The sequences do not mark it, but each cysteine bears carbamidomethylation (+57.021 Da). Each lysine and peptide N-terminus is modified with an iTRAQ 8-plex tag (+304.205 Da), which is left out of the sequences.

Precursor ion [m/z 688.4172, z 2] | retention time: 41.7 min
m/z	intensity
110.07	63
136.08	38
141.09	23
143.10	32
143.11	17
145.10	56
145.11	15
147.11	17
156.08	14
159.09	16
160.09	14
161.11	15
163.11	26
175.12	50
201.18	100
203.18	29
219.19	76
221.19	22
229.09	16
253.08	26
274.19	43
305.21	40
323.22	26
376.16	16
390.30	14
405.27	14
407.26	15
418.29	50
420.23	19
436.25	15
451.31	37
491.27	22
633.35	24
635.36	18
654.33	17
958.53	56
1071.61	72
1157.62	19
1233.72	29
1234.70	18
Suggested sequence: ITQVVQEVR
Conf.: probable
Modified residues: only the fixed ones
Chemical formula: C53[13C]7H106N17[15N]O18
Calculated mass: 1374.8138 Da
Error: +4.4 ppm
Protein: Dynein heavy chain, cytoplasmic (C7M84_025389, A0A3R7PSP3)
Species: Penaeus vannamei
Observed mass: 1374.820 Da
Ion assignments:
175.12 y1+
274.19 y2+
390.30 a1+
418.29 b1+
420.23 y7-H2O++
958.53 y8+

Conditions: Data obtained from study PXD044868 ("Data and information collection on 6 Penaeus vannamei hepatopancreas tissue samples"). Material from Penaeus vannamei was analysed. The sample: material: hepatopancreas; treatment: white spot syndrome virus infection; time: 12 h post infection. Digestion enzyme: trypsin. Acquisition instrument: Q Exactive HF.